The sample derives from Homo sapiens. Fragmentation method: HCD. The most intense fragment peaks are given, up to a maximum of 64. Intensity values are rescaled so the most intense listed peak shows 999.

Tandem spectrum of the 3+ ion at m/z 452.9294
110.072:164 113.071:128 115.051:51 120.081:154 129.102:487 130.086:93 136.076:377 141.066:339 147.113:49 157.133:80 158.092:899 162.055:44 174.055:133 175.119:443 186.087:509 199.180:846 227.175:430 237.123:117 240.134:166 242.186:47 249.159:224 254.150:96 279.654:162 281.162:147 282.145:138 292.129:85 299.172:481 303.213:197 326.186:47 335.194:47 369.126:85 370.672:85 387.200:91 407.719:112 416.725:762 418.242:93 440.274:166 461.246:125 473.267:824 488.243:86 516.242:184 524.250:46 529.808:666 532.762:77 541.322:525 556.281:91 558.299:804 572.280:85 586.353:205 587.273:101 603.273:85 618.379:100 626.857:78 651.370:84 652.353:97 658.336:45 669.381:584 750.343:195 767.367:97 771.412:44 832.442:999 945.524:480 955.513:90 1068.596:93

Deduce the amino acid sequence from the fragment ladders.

In neutral form, the 3+ precursor at m/z 452.9294 has a mass of 1355.766 Da.

y ions: C-terminus first, starting mass water plus a proton (19.018):
y1 175.119: +156.101 = R
y2 303.213: +128.094 = K
y3 440.274: +137.061 = H
y4 541.322: +101.048 = T
y5 669.381: +128.059 = Q
y6 832.442: +163.061 = Y
y7 945.524: +113.082 = L/I
Gap from the last y ion to MH+: 411.25 = a stretch that the mass alone does not identify

b series | from N-terminus | start H+ (1.007):
b2 186.087: +185.080 = a gap, perhaps A + N, or G + Q
b3 299.172: +113.085 = L/I

b 299.172 plus y 945.524 differs from the neutral mass plus two protons by 113.08 = L/I

Putting the steps together: [185.080 Da]LLLYQTHKR. This is not a full sequence. L stands for leucine or isoleucine, which have the same mass.

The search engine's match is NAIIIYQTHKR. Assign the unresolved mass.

185.080 Da is NA, whose residues add up to 185.080.
Total: 1355.767 Da calculated, 1355.766 Da from the precursor.

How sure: confident
Explained peaks: 110.072 -> immonium H | 136.076 -> immonium Y | 158.092 -> a2 | 175.119 -> y1 | 186.087 -> b2 | 199.180 -> int(II-CO) | 227.175 -> int(II) | 281.162 -> b3-H2O | 282.145 -> b3-NH3 | 292.129 -> int(YQ) | 299.172 -> b3 | 303.213 -> y2 | 326.186 -> y5-H2O++ | 335.194 -> y5++ | 407.719 -> y6-H2O++ | 416.725 -> y6++ | 440.274 -> y3 | 473.267 -> y7++ | 529.808 -> y8++ | 541.322 -> y4 | 586.353 -> y9++ | 651.370 -> y5-H2O | 652.353 -> y5-NH3 | 669.381 -> y5 | 832.442 -> y6 | 945.524 -> y7
Further peaks fit a co-eluting peptide: RTEEAYKNAMTELKK, charge 4, m/z 453.74; its peaks: 147.113 -> y1 | 387.200 -> b3 | 516.242 -> b4 | 618.379 -> y5 | 750.343 -> b6